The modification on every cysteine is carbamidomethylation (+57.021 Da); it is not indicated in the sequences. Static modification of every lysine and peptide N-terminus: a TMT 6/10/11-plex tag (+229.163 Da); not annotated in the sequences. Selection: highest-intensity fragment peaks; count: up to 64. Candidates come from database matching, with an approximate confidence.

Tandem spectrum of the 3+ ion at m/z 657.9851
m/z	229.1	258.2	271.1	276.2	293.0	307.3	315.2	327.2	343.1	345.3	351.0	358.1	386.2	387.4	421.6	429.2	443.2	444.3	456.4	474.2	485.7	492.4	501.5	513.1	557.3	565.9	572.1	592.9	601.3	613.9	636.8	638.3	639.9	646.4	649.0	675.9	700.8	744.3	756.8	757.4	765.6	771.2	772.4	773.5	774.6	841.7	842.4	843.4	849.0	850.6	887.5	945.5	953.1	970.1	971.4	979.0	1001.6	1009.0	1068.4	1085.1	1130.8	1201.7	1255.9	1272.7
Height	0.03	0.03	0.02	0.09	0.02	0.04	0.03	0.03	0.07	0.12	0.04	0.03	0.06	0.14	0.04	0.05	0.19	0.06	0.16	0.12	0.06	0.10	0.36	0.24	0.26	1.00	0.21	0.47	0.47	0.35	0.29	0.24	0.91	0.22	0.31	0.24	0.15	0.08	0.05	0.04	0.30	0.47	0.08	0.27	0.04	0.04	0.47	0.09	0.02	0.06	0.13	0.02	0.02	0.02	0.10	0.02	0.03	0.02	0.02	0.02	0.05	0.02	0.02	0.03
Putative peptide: LIGLM[Oxidation]NNEAAQES[Phospho]TR (0.80); alternatively LIGLM[Oxidation]NNEAAQEST[Phospho]R (0.15)
Too few site-determining ions to place the modification firmly.
Taxon: Homo sapiens
Precursor neutral mass: 1970.933 Da
Annotated peaks (best match): 276.2 = y2, 443.2 = y3, 572.1 = y4, 771.2 = y6, 386.2 = y6++, 842.4 = y7, 421.6 = y7++, 971.4 = y8, 456.4 = b2, 773.5 = b5, 387.4 = b5++, 887.5 = b6, 1001.6 = b7, 501.5 = b7++, 565.9 = b8++, 1201.7 = b9, 601.3 = b9++, 1272.7 = b10, 636.8 = b10++, 700.8 = b11++, 765.6 = b12++, 849.0 = b13++, 258.2 = y2-H2O, 345.3 = y3-H3PO4, 474.2 = y4-H3PO4, 744.3 = y7-H3PO4, 1068.4 = y9-NH3, 492.4 = b7-H2O++, 850.6 = b14-H3PO4++, 315.2 = a1, 444.3 = y3 isotope, 772.4 = y6 isotope, 774.6 = b5 isotope, 843.4 = y7 isotope

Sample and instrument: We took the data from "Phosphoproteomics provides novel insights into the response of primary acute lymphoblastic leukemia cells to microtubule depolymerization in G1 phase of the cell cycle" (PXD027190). Sampled organism(s): Homo sapiens. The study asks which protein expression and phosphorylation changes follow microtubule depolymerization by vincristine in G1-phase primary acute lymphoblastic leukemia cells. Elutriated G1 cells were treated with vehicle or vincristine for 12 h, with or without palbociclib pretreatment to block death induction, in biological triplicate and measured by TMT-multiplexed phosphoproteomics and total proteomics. Proteins were proteolysed with trypsin. What were the spectra measured on? Orbitrap Fusion Lumos. Fragment m/z values are accurate only to about 0.5.